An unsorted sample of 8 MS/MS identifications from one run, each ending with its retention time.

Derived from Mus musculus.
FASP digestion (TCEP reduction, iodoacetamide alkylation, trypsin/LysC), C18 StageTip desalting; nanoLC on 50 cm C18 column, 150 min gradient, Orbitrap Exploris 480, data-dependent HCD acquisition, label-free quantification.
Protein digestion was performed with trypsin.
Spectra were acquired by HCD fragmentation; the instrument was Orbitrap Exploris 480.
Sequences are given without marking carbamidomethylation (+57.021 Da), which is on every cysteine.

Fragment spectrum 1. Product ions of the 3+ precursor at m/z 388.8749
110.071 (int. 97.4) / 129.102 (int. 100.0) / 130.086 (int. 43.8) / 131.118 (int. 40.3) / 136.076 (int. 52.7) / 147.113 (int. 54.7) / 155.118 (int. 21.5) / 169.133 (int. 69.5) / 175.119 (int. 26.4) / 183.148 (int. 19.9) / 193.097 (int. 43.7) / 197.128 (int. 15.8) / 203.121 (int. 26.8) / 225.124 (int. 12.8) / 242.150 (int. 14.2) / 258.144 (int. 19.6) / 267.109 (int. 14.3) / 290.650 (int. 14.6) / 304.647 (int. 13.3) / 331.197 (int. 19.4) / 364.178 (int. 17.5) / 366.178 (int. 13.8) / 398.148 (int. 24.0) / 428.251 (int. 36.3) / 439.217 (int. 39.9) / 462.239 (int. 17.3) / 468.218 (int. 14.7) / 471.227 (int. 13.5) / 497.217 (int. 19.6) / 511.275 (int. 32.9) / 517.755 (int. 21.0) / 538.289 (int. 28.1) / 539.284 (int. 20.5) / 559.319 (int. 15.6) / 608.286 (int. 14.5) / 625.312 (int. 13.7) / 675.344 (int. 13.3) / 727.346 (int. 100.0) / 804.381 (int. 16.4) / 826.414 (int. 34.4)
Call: IQPVSEHQAR [99%]
Peak labels: 175.119 is y1; 511.275 is y4; 727.346 is y6; 364.178 is y6++; 826.414 is y7; 462.239 is y8++; 242.150 is b2; 517.755 is y9-NH3++; 225.124 is b2-NH3; 110.071 is Imm-H
Further peaks fit a co-eluting peptide: KVMEHVYEK/3 at m/z 388.20, with 147.113 is y1; 439.217 is y3; 538.289 is y4; 625.312 is b5; 675.344 is y5
RT: 39.0 min

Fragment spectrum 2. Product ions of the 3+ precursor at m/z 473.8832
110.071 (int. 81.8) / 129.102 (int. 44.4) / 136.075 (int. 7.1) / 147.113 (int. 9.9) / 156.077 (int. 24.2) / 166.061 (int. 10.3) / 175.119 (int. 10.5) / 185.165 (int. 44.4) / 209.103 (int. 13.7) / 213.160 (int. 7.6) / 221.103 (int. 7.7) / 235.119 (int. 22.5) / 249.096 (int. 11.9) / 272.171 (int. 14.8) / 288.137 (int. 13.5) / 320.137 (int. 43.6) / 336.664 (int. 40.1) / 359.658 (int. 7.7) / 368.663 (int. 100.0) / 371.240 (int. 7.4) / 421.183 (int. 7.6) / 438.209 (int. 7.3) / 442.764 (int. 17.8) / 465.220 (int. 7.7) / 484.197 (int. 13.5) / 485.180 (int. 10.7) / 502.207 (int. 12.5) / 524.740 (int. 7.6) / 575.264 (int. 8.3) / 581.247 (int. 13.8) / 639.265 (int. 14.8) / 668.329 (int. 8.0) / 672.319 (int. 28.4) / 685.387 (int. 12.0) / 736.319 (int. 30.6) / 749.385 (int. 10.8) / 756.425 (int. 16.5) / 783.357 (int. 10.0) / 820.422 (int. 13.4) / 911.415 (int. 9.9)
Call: HAYHQDCHVPR [99%]
Peak labels: 175.119 is y1; 272.171 is y2; 371.240 is y3; 668.329 is y5; 783.357 is y6; 911.415 is y7; 524.740 is y8++; 209.103 is b2; 110.071 is Imm-H; 136.075 is Imm-Y
RT: 35.5 min

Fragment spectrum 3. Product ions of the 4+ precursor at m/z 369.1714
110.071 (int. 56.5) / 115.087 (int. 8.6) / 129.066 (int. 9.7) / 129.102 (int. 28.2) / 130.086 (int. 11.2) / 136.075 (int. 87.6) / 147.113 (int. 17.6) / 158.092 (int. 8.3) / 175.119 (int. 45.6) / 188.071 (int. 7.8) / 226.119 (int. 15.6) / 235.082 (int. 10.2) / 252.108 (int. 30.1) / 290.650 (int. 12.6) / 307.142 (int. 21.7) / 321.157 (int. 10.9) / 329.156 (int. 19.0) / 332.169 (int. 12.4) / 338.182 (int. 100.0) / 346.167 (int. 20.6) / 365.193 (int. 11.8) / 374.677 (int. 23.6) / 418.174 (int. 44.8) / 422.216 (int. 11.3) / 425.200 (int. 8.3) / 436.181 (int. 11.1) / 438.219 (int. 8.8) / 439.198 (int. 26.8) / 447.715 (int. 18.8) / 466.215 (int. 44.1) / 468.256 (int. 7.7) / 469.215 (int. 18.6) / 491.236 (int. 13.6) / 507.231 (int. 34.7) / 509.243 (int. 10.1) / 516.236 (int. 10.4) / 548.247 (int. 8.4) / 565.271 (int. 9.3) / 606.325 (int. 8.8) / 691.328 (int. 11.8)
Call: DGRHPQGEQMYR [99%]
Peak labels: 175.119 is y1; 338.182 is y2; 329.156 is b3; 466.215 is b4; 691.328 is b6; 346.167 is b6++; 374.677 is b7++; 439.198 is b8++; 158.092 is y1-NH3; 321.157 is y2-NH3; 438.219 is a4; 226.119 is int(PQ); 110.071 is Imm-H; 136.075 is Imm-Y
RT: 39.3 min

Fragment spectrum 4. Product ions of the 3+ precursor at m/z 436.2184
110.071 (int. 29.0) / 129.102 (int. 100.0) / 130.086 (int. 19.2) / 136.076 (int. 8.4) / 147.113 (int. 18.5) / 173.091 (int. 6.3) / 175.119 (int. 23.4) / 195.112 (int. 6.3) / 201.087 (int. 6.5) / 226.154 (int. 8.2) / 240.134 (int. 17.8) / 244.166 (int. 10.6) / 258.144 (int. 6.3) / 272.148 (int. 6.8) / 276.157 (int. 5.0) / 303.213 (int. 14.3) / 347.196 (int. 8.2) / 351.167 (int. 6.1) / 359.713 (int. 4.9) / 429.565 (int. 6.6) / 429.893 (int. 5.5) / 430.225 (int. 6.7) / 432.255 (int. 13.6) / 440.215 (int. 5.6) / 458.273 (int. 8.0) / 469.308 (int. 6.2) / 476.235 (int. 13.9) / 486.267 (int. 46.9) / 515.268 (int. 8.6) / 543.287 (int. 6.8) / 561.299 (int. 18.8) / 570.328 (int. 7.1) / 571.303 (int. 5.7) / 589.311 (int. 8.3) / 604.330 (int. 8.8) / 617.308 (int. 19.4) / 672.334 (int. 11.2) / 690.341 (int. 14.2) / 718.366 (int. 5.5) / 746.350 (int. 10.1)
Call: LRSEMEEEKR [99%]
Peak labels: 175.119 is y1; 303.213 is y2; 432.255 is y3; 561.299 is y4; 690.341 is y5; 486.267 is b4; 617.308 is b5; 746.350 is b6; 543.287 is y4-H2O; 272.148 is y4-H2O++; 672.334 is y5-H2O; 458.273 is a4; 589.311 is a5
RT: 36.1 min

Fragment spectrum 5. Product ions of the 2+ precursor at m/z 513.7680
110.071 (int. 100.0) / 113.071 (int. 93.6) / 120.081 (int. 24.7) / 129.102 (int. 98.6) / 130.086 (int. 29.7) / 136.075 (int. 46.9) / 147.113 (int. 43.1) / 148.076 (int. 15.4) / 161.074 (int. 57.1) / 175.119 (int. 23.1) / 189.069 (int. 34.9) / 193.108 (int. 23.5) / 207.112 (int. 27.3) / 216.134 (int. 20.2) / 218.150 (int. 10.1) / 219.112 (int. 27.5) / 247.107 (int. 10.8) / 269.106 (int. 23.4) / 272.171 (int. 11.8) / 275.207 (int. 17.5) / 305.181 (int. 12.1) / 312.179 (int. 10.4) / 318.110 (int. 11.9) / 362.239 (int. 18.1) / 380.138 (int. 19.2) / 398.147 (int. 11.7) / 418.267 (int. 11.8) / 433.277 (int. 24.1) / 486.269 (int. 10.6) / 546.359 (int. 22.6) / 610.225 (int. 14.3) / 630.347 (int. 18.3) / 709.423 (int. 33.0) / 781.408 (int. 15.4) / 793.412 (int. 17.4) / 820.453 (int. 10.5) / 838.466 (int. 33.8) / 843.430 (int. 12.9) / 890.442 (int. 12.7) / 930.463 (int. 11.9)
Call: GMEYLASKK [99%]
Peak labels: 147.113 is y1; 275.207 is y2; 362.239 is y3; 433.277 is y4; 546.359 is y5; 709.423 is y6; 838.466 is y7; 189.069 is b2; 318.110 is b3; 129.102 is y1-H2O; 130.086 is y1-NH3; 820.453 is y7-H2O; 161.074 is a2; 136.075 is Imm-Y
Further peaks fit a co-eluting peptide: HMEPDLSAK/2 at m/z 514.25, with 218.150 is y2; 269.106 is b2; 305.181 is y3; 398.147 is b3; 418.267 is y4; 610.225 is b5; 630.347 is y6
RT: 48.1 min

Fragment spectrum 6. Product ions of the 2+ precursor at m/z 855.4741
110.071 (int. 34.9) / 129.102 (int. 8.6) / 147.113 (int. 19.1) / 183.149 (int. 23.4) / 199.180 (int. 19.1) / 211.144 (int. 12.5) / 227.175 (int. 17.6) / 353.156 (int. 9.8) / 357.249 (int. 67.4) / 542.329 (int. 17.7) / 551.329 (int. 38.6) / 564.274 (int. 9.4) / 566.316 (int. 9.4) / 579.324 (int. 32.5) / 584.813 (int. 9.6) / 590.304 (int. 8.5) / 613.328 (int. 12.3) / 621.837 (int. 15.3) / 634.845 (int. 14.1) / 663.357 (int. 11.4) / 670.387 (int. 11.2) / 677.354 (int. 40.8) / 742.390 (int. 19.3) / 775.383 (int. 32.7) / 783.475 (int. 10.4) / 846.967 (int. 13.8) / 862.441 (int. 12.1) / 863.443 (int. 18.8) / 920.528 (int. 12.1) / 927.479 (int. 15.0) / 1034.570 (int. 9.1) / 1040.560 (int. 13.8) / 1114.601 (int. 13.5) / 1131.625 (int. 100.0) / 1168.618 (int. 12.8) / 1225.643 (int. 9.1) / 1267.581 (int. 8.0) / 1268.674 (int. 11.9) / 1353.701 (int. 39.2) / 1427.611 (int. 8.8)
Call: ILSQHPNHLQGQPIK [99%]
Peak labels: 147.113 is y1; 357.249 is y3; 542.329 is y5; 670.387 is y6; 783.475 is y7; 920.528 is y8; 1034.570 is y9; 1131.625 is y10; 566.316 is y10++; 1268.674 is y11; 634.845 is y11++; 742.390 is y13++; 227.175 is b2; 579.324 is b5; 927.479 is b8; 1040.560 is b9; 1168.618 is b10; 584.813 is b10++; 1225.643 is b11; 613.328 is b11++; 1353.701 is b12; 677.354 is b12++; 129.102 is y1-H2O; 1114.601 is y10-NH3; 199.180 is a2; 551.329 is a5; 846.967 is prec-NH3++; 183.149 is int(PI-CO); 211.144 is int(PI); 353.156 is int(SQH); 590.304 is int(PNHLQ); 110.071 is Imm-H
RT: 51.0 min

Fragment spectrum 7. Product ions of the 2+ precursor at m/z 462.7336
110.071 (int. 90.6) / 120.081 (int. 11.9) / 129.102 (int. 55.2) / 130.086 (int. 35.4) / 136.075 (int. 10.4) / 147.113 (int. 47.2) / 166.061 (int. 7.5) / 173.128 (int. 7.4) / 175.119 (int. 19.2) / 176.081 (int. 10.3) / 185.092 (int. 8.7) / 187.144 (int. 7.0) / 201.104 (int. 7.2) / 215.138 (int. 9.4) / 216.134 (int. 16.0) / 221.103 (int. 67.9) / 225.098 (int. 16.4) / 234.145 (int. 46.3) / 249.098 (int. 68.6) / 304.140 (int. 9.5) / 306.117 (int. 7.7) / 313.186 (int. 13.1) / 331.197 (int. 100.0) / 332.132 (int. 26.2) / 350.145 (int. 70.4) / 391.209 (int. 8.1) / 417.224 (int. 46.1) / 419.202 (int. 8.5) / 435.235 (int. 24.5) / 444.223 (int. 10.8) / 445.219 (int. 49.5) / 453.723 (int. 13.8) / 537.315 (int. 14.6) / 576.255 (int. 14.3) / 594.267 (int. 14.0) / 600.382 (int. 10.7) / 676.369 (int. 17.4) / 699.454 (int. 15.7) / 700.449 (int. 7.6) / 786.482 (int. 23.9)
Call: [-17.0265]-QHTIMPSK [99%]
Peak labels: 147.113 is y1; 234.145 is y2; 331.197 is y3; 676.369 is y6; 249.098 is b2; 350.145 is b3; 594.267 is b5; 129.102 is y1-H2O; 130.086 is y1-NH3; 216.134 is y2-H2O; 313.186 is y3-H2O; 444.223 is y4-H2O; 332.132 is b3-H2O; 445.219 is b4-H2O; 576.255 is b5-H2O; 221.103 is a2; 185.092 is int(PS); 187.144 is int(TI-CO); 215.138 is int(TI); 110.071 is Imm-H
RT: 51.7 min

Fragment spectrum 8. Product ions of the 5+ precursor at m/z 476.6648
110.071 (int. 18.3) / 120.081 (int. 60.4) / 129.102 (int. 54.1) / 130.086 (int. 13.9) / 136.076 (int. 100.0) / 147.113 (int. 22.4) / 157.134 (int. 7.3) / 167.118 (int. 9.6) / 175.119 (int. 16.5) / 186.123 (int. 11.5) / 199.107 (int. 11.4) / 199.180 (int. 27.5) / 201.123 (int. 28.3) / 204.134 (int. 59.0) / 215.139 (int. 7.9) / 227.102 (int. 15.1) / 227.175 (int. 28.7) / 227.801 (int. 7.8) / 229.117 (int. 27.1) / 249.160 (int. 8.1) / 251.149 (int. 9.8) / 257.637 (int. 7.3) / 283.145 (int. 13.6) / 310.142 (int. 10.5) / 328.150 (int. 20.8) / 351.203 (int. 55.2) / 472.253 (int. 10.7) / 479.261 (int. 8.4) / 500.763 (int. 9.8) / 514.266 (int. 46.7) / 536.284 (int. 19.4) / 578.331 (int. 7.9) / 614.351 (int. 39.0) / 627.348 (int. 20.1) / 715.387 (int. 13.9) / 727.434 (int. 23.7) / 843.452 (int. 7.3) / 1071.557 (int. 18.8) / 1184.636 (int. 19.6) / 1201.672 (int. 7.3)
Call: VELHVHLDGAIKPETILYFGK [99%]
Peak labels: 147.113 is y1; 204.134 is y2; 351.203 is y3; 514.266 is y4; 257.637 is y4++; 627.348 is y5; 229.117 is b2; 479.261 is b4; 578.331 is b5; 715.387 is b6; 472.253 is b8++; 500.763 is b9++; 1071.557 is b10; 536.284 is b10++; 1184.636 is b11; 129.102 is y1-H2O; 130.086 is y1-NH3; 186.123 is y2-H2O; 201.123 is a2; 199.107 is int(PE-CO); 199.180 is int(IL-CO); 215.139 is int(TI); 227.102 is int(PE); 227.175 is int(IL); 251.149 is int(LH); 310.142 is int(PET-H2O); 328.150 is int(PET); 110.071 is Imm-H; 120.081 is Imm-F; 136.076 is Imm-Y
RT: 110.8 min